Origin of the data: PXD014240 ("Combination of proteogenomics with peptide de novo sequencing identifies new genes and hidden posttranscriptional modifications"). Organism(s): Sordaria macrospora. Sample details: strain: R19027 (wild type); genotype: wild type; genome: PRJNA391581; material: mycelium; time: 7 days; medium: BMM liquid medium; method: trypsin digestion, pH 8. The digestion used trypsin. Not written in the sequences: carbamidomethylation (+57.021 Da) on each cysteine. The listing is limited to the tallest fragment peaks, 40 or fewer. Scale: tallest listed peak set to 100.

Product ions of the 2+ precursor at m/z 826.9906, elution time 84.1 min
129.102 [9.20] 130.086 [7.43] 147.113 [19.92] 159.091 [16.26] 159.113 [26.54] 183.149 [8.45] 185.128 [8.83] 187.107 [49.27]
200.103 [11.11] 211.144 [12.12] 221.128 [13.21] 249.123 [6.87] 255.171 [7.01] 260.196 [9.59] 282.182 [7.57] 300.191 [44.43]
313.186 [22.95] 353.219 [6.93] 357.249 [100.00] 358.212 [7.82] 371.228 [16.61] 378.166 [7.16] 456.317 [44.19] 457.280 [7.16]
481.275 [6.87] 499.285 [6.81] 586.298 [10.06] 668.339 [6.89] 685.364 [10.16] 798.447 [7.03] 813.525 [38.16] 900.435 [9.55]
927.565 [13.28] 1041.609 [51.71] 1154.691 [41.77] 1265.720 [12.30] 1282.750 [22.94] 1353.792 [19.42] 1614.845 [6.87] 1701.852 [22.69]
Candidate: SVLAQINNPFIVPLK
Assignment confidence: firm, 99%
Not ruled out: n/a
Mods: none; Elemental formula: C78H129N19O20; Calculated monoisotopic mass: 1651.9661 Da; Precursor error: +0.3 ppm; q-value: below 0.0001; Precursor neutral mass: 1651.967 Da
What each peak is:
129.102 [9.20] [y1-H2O] 130.086 [7.43] [y1-NH3] 147.113 [19.92] [y1] 159.091 [16.26] [none] 159.113 [26.54] [a2] 183.149 [8.45] [internal-PL-CO] 185.128 [8.83] [internal-LA] 187.107 [49.27] [b2]
200.103 [11.11] [internal-AQ] 211.144 [12.12] [internal-PL] 221.128 [13.21] [none] 249.123 [6.87] [none] 255.171 [7.01] [none] 260.196 [9.59] [y2] 282.182 [7.57] [b3-H2O] 300.191 [44.43] [b3]
313.186 [22.95] [internal-LAQ] 353.219 [6.93] [b4-H2O] 357.249 [100.00] [y3] 358.212 [7.82] [internal-PFI] 371.228 [16.61] [b4] 378.166 [7.16] [none] 456.317 [44.19] [y4] 457.280 [7.16] [internal-PFIV]
481.275 [6.87] [b5-H2O] 499.285 [6.81] [b5] 586.298 [10.06] [none] 668.339 [6.89] [none] 685.364 [10.16] [none] 798.447 [7.03] [none] 813.525 [38.16] [y7] 900.435 [9.55] [none]
927.565 [13.28] [y8] 1041.609 [51.71] [y9] 1154.691 [41.77] [y10] 1265.720 [12.30] [y11-NH3] 1282.750 [22.94] [y11] 1353.792 [19.42] [y12] 1614.845 [6.87] [none] 1701.852 [22.69] [none]